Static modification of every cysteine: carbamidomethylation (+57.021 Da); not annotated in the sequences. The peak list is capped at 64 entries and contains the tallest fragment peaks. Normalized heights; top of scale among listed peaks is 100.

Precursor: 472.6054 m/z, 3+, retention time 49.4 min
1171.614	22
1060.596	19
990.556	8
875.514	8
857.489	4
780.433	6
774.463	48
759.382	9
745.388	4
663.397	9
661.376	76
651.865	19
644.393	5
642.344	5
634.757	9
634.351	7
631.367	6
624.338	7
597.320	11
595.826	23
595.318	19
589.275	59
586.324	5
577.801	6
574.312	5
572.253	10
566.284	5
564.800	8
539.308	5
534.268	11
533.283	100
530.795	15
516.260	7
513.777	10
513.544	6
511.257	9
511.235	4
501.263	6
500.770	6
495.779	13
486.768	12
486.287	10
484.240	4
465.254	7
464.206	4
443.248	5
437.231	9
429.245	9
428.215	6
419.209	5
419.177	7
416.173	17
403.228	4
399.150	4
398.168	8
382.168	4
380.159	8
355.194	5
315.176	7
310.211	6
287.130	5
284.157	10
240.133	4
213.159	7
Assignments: 419.209 = y3-NH3; 428.215 = internal LEAN; 429.245 = y7-H2O++; 486.768 = y8-NH3++; 516.260 = y4-NH3; 530.795 = y9++; 533.283 = y4; 586.324 = y10-H2O++; 595.318 = y10++; 624.338 = b6-H2O; 642.344 = b6; 651.865 = y11++; 661.376 = y5; 774.463 = y6; 857.489 = y7-H2O; 875.514 = y7; 1060.596 = y9; 1171.614 = y10-H2O
Leading candidate: LLEANTIKPFNR
P(correct): 99%
Modified residues: none; Monoisotopic mass: 1414.7932 Da; Mass error: +0.8 ppm; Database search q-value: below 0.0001; Protein match: Uncharacterized protein (Fjoh_1946, A5FIJ6); Residues: 141-152; Species: Flavobacterium johnsoniae; Residues the ladder does not order: A4-N5, P9-R12

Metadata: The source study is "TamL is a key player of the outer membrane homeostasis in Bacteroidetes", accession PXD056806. The sample was sourced from Flavobacterium johnsoniae. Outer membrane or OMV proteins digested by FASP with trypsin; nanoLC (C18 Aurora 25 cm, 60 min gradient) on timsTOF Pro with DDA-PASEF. Recorded for this sample: medium: CYE medium. Digestion was done with trypsin. Analysis was carried out on timsTOF Pro.